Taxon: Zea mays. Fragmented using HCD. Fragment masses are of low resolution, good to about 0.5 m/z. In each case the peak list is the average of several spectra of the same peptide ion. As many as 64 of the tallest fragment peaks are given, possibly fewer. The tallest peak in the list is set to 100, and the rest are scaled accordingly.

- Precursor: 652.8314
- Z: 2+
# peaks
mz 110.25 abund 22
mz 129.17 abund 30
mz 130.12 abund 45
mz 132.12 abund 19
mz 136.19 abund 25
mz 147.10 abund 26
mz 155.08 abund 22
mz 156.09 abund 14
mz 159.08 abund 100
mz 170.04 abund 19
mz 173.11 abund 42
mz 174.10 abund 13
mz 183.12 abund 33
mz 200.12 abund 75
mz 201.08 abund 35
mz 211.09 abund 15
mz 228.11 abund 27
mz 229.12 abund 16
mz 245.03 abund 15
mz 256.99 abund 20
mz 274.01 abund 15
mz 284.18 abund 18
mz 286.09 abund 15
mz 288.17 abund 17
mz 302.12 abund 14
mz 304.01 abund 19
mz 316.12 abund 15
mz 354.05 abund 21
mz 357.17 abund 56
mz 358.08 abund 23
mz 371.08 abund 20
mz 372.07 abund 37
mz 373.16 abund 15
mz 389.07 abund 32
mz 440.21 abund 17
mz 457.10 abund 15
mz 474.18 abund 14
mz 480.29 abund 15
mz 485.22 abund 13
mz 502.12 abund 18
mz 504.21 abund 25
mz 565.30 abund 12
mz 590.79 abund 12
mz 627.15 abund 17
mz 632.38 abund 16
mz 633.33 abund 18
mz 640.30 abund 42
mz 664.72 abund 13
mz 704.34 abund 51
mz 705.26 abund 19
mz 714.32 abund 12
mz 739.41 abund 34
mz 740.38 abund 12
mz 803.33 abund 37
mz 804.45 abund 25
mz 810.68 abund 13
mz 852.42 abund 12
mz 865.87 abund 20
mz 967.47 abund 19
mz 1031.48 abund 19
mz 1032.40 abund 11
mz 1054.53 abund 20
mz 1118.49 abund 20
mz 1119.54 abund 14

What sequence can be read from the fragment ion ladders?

The precursor's neutral mass is 1303.648 Da, given m/z 652.8314 and charge 2+.

y series, C-terminal end first, starting from the mass of water plus a proton (19.018):
y1 147.10: +128.08 = K/Q
y3 357.17: +210.07 = a gap consistent with L/I + P
y4 504.21: +147.04 = maybe F, or M(+15.99)
y5 633.33: +129.12 = E
y6 704.34: +71.01 = A
y7 803.33: +98.99 = V
y9 1031.48: +228.15 = a gap consistent with D + L/I, or E + V, or M + P, or N + N
y10 1118.49: +87.01 = S
Last y ion to whole peptide (MH+): 186.17 = W

b series, reading in from the N-terminus, initial value a proton (1.007):
b2 274.01: +273.00 = a gap consistent with S + W
b3 389.07: +115.06 = D
b4 502.12: +113.05 = L/I

Result: WSDLVAE{147.04}{210.07}(K/Q), incomplete where a mass is shown. L is written for L/I.

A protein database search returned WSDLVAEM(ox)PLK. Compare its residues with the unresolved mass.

147.04: M(ox), 147.035 by calculation
210.07: PL, 210.137 by calculation
Its calculated mass is 1303.648 Da, and the precursor gives 1303.648.

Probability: 99%
Interpreted peaks: 147.10: y1+; 274.01: b2+; 357.17: y3+; 371.08: b3-H2O+; 389.07: b3+; 474.18: a4+; 502.12: b4+; 504.21: y4+; 633.33: y5+; 704.34: y6+; 705.26: y6+ isotope; 803.33: y7+; 1031.48: y9+; 1032.40: y9+ isotope; 1118.49: y10+; 1119.54: y10+ isotope